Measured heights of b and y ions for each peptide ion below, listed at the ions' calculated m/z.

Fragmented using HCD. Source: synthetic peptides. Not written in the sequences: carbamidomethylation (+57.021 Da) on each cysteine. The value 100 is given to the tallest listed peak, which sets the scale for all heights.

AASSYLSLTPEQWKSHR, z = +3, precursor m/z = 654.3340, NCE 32
(143.081,35) = b2;
(175.119,22) = y1;
(230.114,12) = b3;
(312.178,7) = y2;
(317.146,4) = b4;
(399.210,19) = y3;
(421.225,4) = y6^2;
(480.209,4) = b5;
(485.746,5) = y7^2;
(527.305,13) = y4;
(534.273,100) = y8^2;
(584.797,56) = y9^2;
(641.339,18) = y10^2;
(684.855,76) = y11^2;
(713.384,13) = y5;
(741.397,49) = y12^2;
(822.928,15) = y13^2;
(825.412,6) = b15^2;
(841.443,11) = y6;
(866.444,7) = y14^2;
(909.960,13) = y15^2;
(945.479,1) = y16^2;
(970.485,5) = y7;
(1067.538,68) = y8;
(1168.586,17) = y9;
(1281.670,4) = y10;
(1368.702,7) = y11;
(1481.786,1) = y12

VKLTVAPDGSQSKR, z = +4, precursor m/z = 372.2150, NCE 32
(175.119,42) = y1;
(195.627,2) = y3^2;
(228.171,10) = b2;
(259.656,3) = y4^2;
(271.189,1) = b5^2;
(292.151,57) = y8^3;
(303.172,12) = y5^2;
(303.214,10) = y2;
(331.683,45) = y6^2;
(341.255,5) = b3;
(389.196,66) = y7^2;
(390.246,40) = y3;
(437.723,84) = y8^2;
(442.302,15) = b4;
(473.241,6) = y9^2;
(518.305,27) = y4;
(541.371,17) = b5;
(605.337,17) = y5;
(612.408,3) = b6;
(662.358,88) = y6;
(777.385,100) = y7;
(874.438,3) = y8

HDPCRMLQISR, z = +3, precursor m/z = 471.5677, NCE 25
(175.119,2) = y1;
(253.093,29) = b2;
(503.294,1) = y4;
(519.734,2) = b8^2;
(580.805,100) = y9^2;
(638.318,20) = y10^2

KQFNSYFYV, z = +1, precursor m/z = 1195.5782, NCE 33
(257.161,32) = b2;
(281.150,26) = y2;
(404.229,75) = b3;
(518.272,34) = b4;
(605.304,45) = b5;
(768.367,100) = b6;
(915.436,95) = b7;
(1078.499,46) = b8

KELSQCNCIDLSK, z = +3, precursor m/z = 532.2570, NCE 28
(147.113,16) = y1;
(234.145,42) = y2;
(258.145,9) = b2;
(293.663,9) = b5^2;
(347.229,28) = y3;
(368.189,12) = y6^2;
(371.229,45) = b3;
(373.679,9) = b6^2;
(430.700,9) = b7^2;
(458.261,21) = b4;
(462.256,100) = y4;
(505.226,18) = y8^2;
(510.716,23) = b8^2;
(575.340,70) = y5;
(586.320,43) = b5;
(612.771,4) = y10^2;
(624.771,2) = b10^2;
(735.371,64) = y6;
(746.350,16) = b6;
(849.413,50) = y7;
(860.393,17) = b7;
(1009.444,19) = y8;
(1020.424,10) = b8

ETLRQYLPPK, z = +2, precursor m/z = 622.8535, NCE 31
(147.113,5) = y1;
(244.166,22) = y2;
(341.218,88) = y3;
(396.206,5) = b6^2;
(452.748,4) = b7^2;
(454.302,2) = y4;
(500.283,2) = b4;
(501.274,5) = b8^2;
(558.332,1) = y9^2;
(628.341,3) = b5;
(791.405,17) = b6;
(904.489,100) = b7;
(1001.541,2) = b8

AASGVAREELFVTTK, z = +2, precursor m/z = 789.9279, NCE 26
(143.081,4) = b2;
(147.113,34) = y1;
(248.160,63) = y2;
(287.135,2) = b4;
(349.208,100) = y3;
(386.203,5) = b5;
(436.217,2) = b9^2;
(448.277,25) = y4;
(457.241,4) = b6;
(492.759,11) = b10^2;
(566.293,27) = b11^2;
(595.345,14) = y5;
(613.342,4) = b7;
(615.828,13) = b12^2;
(666.351,21) = b13^2;
(675.375,3) = y12^2;
(708.429,9) = y6;
(718.891,11) = y13^2;
(742.384,5) = b8;
(754.409,5) = y14^2;
(837.472,5) = y7;
(871.427,22) = b9;
(966.514,3) = y8;
(984.511,32) = b10;
(1131.579,45) = b11;
(1193.652,4) = y10;
(1230.648,60) = b12;
(1331.695,28) = b13;
(1432.743,12) = b14

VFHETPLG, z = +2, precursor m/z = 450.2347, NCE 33
(189.123,8) = y2;
(247.144,1) = b2;
(286.176,11) = y3;
(307.650,9) = b5^2;
(356.177,45) = b6^2;
(384.203,26) = b3;
(513.246,25) = b4;
(614.293,100) = b5;
(711.346,10) = b6

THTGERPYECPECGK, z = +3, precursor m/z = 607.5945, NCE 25
(147.113,2) = y1;
(204.134,3) = y2;
(239.114,44) = b2;
(340.162,5) = b3;
(341.667,2) = b6^2;
(364.165,5) = y3;
(536.246,1) = b9^2;
(590.260,4) = y5;
(616.262,3) = b10^2;
(648.279,1) = y10^2;
(712.800,1) = y11^2;
(729.309,4) = b12^2;
(741.311,24) = y12^2;
(750.291,2) = y6;
(791.835,100) = y13^2;
(809.325,2) = b13^2;
(837.835,2) = b14^2

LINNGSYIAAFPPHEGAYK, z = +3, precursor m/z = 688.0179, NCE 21
(227.175,29) = b2;
(341.218,5) = b3;
(438.235,2) = y4;
(449.725,26) = y8^2;
(455.261,2) = b4;
(523.259,6) = y9^2;
(558.777,2) = y10^2;
(594.296,5) = y11^2;
(650.838,5) = y12^2;
(732.370,6) = y13^2;
(775.886,5) = y14^2;
(801.389,5) = y7;
(804.396,14) = y15^2;
(861.418,15) = y16^2;
(898.442,33) = y8;
(918.439,100) = y17^2;
(946.499,2) = b9;
(974.981,5) = y18^2;
(1017.536,6) = b10;
(1045.510,6) = y9;
(1116.547,4) = y10;
(1164.605,2) = b11;
(1187.584,5) = y11

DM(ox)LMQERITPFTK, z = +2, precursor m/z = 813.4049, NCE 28
(147.113,33) = y1;
(248.160,47) = y2;
(263.070,26) = b2;
(492.282,100) = y4;
(567.768,4) = b9^2;
(593.329,14) = y5;
(616.294,5) = b10^2;
(625.832,7) = y10^2;
(682.374,7) = y11^2;
(755.891,31) = y12^2;
(862.515,14) = y7;
(991.557,7) = y8;
(1033.480,6) = b8;
(1119.616,7) = y9;
(1134.528,62) = b9;
(1250.656,19) = y10;
(1363.740,7) = y11;
(1378.649,15) = b11;
(1479.697,12) = b12